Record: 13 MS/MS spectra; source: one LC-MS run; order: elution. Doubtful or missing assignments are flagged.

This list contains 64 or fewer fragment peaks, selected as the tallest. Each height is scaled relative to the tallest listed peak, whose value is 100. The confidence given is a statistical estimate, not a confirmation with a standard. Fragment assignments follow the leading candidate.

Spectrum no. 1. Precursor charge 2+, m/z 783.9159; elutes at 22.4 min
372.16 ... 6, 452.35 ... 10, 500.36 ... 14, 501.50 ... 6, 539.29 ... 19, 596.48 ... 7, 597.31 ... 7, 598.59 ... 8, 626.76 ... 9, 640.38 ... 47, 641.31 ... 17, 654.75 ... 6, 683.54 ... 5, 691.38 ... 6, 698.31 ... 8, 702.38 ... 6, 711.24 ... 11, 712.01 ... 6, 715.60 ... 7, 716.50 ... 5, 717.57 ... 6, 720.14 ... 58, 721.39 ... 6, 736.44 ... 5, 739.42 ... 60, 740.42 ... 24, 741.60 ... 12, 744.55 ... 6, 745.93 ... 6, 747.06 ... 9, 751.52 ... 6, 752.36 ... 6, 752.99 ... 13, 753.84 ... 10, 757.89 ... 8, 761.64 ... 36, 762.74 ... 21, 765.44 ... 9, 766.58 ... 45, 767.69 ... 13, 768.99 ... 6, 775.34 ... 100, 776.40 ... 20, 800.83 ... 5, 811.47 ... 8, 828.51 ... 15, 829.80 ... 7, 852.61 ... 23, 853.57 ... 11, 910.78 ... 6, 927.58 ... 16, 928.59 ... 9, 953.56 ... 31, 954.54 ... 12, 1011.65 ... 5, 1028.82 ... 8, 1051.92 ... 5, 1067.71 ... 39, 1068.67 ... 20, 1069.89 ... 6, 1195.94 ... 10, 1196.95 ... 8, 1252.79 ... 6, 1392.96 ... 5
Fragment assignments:
452.35: y(3)
539.29: y(4)
640.38: y(5)
739.42: y(6)
852.61: y(7)
953.56: y(8)
1067.71: y(9)
1252.79: y(10)
691.38: y(11)^2
720.14: y(12)^2
500.36: b(4)
828.51: b(7)
927.58: b(8)
596.48: b(5)-H2O
597.31: b(5)-NH3
698.31: b(6)-NH3
811.47: b(7)-NH3
1011.65: b(9)-NH3
775.34: precursor-H2O^2
501.50: b(4)+i
641.31: y(5)+i
740.42: y(6)+i
853.57: y(7)+i
928.59: b(8)+i
954.54: y(8)+i
1068.67: y(9)+i
Proposed peptide: KGEK[+57.0215]NTIVTSYNR [low, 40%]; alternatively KGE[+57.0215]KNTIVTSYNR [very low, 30%]
The peaks do not settle the modification site.

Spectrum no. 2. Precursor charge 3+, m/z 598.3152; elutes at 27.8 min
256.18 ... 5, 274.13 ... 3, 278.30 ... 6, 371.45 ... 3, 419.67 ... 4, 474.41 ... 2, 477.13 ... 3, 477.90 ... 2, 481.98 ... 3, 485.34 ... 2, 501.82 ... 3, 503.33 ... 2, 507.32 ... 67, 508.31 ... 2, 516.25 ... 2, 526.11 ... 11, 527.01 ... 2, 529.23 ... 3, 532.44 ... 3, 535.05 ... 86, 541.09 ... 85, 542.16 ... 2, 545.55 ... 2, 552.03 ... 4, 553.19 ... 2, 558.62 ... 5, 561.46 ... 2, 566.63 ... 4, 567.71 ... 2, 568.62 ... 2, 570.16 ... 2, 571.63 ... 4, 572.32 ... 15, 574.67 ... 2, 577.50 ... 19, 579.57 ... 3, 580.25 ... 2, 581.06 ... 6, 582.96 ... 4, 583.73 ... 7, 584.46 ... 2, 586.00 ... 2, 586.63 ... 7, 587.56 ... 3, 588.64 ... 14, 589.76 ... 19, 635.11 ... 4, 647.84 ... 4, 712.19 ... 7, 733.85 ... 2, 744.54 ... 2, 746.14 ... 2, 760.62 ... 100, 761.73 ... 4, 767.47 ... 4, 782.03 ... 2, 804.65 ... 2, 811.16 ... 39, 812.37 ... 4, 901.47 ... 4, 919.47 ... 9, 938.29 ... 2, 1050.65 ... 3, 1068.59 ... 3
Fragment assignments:
647.84: y(10)^2
760.62: y(12)^2
507.32: y(12)^3
811.16: y(13)^2
541.09: y(13)^3
274.13: b(3)
256.18: b(3)-H2O
Proposed peptide: TATPQQAQEVH[+57.0215]EKLR [very low, 20%]; alternatively TATPQQAQEVHEK[+57.0215]LR [very low, 10%]; alternatively TATPQQAQEVHE[+57.0215]KLR [very low, 5%]
The peaks do not settle the modification site.

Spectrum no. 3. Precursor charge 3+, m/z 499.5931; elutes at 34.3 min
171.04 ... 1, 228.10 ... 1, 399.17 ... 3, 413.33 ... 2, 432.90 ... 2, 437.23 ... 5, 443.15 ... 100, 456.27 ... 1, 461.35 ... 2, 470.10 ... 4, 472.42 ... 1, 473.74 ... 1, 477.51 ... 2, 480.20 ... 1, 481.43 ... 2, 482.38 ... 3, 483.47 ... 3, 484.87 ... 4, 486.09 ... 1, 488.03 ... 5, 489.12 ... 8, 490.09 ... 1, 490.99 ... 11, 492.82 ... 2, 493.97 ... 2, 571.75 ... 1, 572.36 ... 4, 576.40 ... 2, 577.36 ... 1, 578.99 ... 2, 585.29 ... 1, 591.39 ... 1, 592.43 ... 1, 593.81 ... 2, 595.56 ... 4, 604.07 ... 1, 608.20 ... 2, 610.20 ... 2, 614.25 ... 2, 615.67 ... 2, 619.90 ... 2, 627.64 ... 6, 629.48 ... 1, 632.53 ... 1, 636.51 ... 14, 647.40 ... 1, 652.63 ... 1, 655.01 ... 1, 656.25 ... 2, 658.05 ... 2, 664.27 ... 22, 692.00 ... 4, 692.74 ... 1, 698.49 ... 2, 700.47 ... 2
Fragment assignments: none
Proposed peptide: no peptide assigned

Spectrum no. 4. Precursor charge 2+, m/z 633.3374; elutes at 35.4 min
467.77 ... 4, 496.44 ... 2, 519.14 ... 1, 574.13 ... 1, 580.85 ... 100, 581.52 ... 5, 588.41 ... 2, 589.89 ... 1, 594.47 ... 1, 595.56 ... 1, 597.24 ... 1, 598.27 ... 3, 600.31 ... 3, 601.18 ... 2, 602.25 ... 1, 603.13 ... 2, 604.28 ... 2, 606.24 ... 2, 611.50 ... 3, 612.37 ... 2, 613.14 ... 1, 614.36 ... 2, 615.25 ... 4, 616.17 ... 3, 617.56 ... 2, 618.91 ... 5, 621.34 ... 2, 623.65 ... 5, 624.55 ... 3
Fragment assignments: none
Proposed peptide: unknown

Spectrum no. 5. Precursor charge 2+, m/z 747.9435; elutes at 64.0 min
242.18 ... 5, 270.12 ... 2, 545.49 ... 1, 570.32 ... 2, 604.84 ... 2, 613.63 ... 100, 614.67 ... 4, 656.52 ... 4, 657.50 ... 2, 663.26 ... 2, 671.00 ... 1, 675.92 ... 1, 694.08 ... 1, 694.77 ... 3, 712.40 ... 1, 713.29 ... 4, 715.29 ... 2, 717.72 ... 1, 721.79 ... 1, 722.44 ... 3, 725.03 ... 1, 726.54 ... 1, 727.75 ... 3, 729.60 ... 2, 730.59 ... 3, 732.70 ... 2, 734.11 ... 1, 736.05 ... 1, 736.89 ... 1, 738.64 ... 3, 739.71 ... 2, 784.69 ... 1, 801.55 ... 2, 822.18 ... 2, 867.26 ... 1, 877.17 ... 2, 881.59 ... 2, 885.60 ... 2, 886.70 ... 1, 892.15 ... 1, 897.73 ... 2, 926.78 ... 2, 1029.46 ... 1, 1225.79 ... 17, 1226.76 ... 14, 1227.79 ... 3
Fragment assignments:
656.52: y(6)
885.60: y(8)
1225.79: y(11)
613.63: y(11)^2
663.26: y(12)^2
242.18: a(2)
657.50: y(6)+i
886.70: y(8)+i
1226.76: y(11)+i
Proposed peptide: [+57.0215]-LVPGWTKPITIGR [very low, 35%]

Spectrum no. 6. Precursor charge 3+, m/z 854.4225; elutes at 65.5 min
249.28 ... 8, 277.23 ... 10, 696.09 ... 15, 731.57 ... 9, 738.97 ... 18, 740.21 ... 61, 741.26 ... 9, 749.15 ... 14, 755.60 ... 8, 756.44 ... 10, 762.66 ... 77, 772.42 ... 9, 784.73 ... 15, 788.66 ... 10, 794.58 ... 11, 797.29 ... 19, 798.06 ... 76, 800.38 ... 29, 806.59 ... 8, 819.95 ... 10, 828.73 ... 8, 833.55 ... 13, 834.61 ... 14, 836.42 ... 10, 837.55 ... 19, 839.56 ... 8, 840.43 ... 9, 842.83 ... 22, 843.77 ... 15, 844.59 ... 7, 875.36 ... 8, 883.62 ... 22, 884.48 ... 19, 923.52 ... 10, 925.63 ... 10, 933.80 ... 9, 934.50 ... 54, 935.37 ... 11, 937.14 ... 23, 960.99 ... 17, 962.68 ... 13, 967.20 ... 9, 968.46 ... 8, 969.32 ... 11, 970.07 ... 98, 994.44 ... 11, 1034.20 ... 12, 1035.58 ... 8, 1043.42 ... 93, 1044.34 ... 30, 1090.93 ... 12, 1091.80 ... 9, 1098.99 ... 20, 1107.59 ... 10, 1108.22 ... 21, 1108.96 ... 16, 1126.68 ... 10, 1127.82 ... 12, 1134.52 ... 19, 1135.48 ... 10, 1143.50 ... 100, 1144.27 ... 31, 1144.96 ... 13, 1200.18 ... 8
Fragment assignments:
794.58: y(7)
923.52: y(8)
994.44: y(9)
740.21: y(13)^2
797.29: y(14)^2
883.62: y(16)^2
1043.42: y(19)^2
1107.59: y(20)^2
738.97: y(20)^3
1143.50: y(21)^2
762.66: y(21)^3
277.23: b(2)
968.46: b(9)
749.15: b(13)^2
784.73: b(14)^2
819.95: b(15)^2
1090.93: b(20)^2
1126.68: b(21)^2
249.28: a(2)
Proposed peptide: YLAEFATGN[+0.9840]DRKEAAENSLVAYK [fairly high, 85%]
Theoretical neutral mass: 2560.2445 Da; Cleavages seen: 12 of 22; Protein's organism: Mus musculus

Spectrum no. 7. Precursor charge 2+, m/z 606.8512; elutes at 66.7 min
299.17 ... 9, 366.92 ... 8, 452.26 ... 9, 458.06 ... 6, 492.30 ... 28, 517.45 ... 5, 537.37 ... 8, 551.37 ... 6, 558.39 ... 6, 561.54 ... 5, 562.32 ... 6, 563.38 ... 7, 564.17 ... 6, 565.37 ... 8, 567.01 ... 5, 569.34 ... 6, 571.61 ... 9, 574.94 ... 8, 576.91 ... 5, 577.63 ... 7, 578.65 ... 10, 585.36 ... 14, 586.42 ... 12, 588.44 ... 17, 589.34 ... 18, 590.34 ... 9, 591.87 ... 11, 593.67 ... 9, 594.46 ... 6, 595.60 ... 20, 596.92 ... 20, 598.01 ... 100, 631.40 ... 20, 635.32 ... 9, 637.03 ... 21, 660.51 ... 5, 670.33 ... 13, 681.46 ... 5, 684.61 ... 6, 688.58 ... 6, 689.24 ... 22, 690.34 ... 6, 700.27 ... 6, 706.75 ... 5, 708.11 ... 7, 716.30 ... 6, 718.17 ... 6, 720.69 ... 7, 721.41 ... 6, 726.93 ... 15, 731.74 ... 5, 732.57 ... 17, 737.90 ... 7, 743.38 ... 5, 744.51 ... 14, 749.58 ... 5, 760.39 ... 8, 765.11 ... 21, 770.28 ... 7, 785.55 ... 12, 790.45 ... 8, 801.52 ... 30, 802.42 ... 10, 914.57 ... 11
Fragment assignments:
517.45: y(4)
631.40: y(5)
744.51: y(6)
801.52: y(7)
914.57: y(8)
299.17: b(3)
452.26: b(5)-NH3
565.37: b(6)-NH3
598.01: precursor-H2O^2
802.42: y(7)+i
Proposed peptide: QGLLGINIAE[+57.0215]K [medium, 65%]; alternatively QGLLGINIAEK[+57.0215] [very low, 5%]
The peaks do not settle the modification site.

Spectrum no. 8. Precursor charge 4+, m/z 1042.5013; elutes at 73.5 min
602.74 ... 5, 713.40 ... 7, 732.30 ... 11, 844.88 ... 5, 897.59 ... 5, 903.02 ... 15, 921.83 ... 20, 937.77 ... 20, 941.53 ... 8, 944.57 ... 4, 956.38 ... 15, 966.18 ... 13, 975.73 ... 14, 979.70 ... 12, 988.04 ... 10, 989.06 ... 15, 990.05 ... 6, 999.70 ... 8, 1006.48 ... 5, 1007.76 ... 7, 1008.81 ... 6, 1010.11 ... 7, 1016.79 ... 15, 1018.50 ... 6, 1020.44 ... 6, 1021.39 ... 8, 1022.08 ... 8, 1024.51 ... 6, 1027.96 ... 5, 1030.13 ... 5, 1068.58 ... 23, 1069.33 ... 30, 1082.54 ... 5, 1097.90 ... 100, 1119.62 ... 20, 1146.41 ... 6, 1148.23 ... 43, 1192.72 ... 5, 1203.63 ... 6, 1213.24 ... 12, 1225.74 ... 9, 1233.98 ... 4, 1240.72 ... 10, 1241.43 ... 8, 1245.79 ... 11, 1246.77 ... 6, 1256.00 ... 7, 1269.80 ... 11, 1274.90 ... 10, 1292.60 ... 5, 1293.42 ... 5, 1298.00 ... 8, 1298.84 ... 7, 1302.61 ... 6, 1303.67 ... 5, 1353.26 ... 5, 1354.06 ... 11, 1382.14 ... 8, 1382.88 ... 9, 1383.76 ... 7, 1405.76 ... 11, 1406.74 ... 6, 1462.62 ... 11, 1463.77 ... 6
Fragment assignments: none
Proposed peptide: none found

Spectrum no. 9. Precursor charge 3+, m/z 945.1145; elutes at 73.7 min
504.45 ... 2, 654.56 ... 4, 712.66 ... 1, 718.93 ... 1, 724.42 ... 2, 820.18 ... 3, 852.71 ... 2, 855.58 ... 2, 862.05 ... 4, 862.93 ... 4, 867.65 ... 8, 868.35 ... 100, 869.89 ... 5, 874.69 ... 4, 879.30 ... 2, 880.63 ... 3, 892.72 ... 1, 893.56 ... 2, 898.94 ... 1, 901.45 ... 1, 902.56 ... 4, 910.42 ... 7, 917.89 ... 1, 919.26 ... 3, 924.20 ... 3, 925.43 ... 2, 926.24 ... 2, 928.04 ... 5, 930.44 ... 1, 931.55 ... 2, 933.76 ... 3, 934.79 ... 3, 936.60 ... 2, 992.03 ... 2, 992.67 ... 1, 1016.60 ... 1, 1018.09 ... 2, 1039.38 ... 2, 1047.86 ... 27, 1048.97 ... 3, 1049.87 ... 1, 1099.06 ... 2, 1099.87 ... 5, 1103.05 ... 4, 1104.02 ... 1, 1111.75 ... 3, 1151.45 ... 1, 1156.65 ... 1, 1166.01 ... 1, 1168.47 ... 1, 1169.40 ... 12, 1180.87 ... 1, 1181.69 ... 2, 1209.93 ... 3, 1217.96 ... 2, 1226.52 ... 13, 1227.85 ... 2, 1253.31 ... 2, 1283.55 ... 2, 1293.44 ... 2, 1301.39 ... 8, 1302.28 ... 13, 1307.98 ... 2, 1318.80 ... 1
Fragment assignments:
880.63: y(8)
654.56: y(12)^2
820.18: y(15)^2
933.76: y(17)^2
Proposed peptide: EAALNN[-17.0265]QPM[+15.9949]QVMAEPSNEPAPALFHK [very low, 10%]; alternatively EAALNNQ[-17.0265]PM[+15.9949]QVMAEPSNEPAPALFHK [very low, 10%]; alternatively EAALNNQPM[+15.9949]Q[-17.0265]VMAEPSNEPAPALFHK [very low, 10%]; alternatively EAALN[-17.0265]NQPM[+15.9949]QVMAEPSNEPAPALFHK [very low, 5%]
The peaks do not settle the modification site.

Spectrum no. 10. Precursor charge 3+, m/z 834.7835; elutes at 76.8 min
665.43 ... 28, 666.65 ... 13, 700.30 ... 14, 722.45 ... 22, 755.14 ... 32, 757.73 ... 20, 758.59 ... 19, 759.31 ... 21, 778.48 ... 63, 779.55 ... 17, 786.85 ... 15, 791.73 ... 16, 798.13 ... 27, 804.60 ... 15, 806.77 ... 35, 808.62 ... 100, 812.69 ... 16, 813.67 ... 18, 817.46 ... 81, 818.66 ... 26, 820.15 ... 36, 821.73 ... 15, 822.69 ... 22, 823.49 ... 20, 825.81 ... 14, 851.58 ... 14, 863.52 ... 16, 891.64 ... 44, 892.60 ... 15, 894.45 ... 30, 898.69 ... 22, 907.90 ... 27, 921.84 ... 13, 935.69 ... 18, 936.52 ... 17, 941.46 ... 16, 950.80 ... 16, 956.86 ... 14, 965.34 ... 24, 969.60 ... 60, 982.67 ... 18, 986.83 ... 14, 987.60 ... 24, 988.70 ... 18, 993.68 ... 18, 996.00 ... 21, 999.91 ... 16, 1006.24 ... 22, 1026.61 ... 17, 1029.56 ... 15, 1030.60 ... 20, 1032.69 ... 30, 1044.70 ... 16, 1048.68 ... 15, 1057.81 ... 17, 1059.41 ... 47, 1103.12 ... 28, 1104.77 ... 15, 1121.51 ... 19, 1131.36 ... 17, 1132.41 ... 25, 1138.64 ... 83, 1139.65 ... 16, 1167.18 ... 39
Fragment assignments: none
Proposed peptide: no peptide assigned

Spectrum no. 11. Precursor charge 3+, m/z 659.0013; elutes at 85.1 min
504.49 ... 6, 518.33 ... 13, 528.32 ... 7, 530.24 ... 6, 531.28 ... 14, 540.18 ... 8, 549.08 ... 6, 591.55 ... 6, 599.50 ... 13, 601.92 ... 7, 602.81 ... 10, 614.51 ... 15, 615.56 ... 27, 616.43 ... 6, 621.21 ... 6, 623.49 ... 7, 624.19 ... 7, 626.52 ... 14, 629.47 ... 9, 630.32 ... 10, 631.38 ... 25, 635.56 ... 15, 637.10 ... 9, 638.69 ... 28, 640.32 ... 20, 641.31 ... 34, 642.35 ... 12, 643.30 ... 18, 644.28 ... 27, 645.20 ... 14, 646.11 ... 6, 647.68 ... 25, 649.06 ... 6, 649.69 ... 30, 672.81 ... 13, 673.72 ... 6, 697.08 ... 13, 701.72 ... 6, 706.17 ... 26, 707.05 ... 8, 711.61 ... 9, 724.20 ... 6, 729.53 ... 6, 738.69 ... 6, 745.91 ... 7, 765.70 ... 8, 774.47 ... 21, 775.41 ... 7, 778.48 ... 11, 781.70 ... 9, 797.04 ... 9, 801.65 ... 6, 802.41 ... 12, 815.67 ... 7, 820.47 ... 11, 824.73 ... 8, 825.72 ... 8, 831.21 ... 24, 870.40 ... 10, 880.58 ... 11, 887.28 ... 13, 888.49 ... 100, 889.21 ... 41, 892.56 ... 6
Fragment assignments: none
Proposed peptide: no confident match

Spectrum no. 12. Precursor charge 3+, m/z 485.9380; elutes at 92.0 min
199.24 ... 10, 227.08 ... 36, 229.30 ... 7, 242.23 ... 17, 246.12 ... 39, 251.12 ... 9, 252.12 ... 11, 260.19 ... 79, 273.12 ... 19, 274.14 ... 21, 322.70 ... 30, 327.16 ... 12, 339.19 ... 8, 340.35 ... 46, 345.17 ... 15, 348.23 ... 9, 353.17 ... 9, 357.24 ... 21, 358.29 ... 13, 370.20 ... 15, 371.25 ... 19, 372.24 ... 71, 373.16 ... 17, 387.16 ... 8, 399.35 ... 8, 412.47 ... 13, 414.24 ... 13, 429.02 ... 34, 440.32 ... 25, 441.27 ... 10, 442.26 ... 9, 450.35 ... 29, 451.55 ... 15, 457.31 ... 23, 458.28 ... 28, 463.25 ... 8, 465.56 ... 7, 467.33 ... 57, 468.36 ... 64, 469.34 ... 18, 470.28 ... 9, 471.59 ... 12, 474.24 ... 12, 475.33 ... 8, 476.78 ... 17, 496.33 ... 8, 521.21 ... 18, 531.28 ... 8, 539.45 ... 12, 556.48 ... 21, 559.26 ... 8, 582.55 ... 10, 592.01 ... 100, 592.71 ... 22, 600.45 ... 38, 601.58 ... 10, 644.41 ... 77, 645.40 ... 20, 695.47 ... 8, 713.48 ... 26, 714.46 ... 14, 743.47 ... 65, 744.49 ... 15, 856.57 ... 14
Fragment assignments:
531.28: y(5)
644.41: y(6)
743.47: y(7)
372.24: y(7)^2
856.57: y(8)
429.02: y(8)^2
556.48: y(11)^2
592.01: y(12)^2
274.14: b(2)
345.17: b(3)
600.45: b(6)
713.48: b(7)
357.24: b(7)^2
463.25: b(9)^2
327.16: b(3)-H2O
695.47: b(7)-H2O
246.12: a(2)
601.58: b(6)+i
645.40: y(6)+i
714.46: b(7)+i
744.49: y(7)+i
Proposed peptide: C[+57.0215]LAAALIVLTES[-18.0106]GR [very low, 30%]; alternatively C[+57.0215]LAAALIVLTE[-18.0106]SGR [very low, 30%]; alternatively C[+57.0215]LAAALIVLT[-18.0106]ESGR [very low, 25%]
The peaks do not settle the modification site.
Protein's organism: Mus musculus

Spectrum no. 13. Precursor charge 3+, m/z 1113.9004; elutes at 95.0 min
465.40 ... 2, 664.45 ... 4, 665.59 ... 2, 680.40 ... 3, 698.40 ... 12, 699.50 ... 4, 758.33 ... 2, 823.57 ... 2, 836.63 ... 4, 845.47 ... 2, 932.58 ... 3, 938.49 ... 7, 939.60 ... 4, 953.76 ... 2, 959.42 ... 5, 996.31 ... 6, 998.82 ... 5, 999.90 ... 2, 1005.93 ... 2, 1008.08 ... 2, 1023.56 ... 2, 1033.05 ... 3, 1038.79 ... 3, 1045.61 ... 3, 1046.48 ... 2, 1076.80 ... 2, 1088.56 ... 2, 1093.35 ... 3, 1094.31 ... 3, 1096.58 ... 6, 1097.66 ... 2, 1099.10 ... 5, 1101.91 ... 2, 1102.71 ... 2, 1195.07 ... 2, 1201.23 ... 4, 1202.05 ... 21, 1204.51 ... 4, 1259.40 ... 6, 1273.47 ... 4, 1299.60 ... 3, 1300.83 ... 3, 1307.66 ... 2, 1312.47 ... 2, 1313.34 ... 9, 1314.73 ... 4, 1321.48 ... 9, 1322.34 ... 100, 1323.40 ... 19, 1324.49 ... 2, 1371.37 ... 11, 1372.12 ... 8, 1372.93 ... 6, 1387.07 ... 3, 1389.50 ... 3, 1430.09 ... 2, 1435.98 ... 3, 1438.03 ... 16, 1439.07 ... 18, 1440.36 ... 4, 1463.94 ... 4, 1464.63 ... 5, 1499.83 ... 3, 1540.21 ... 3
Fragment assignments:
664.45: y(6)
1299.60: y(12)
1321.48: y(25)^2
1371.37: y(26)^2
1463.94: y(28)^2
698.40: b(8)
836.63: b(17)^2
680.40: b(8)-H2O
665.59: y(6)+i
699.50: b(8)+i
Proposed peptide: AALSAGKVPPETIDSVIVGNVMQSSSDAAYLAR with a sodium ion in place of a proton (+21.982 Da); the site is not settled [low, 40%]

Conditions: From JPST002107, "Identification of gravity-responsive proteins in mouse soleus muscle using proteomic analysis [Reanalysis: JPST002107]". The origin of the sample is Mus musculus. Recorded for this sample: strain: C57BL/6J; material: soleus muscle; treatment: hypergravity. Enzyme used for proteolysis: trypsin. Data were collected on LTQ Orbitrap Elite. Expect fragment mass errors of up to 0.5 m/z.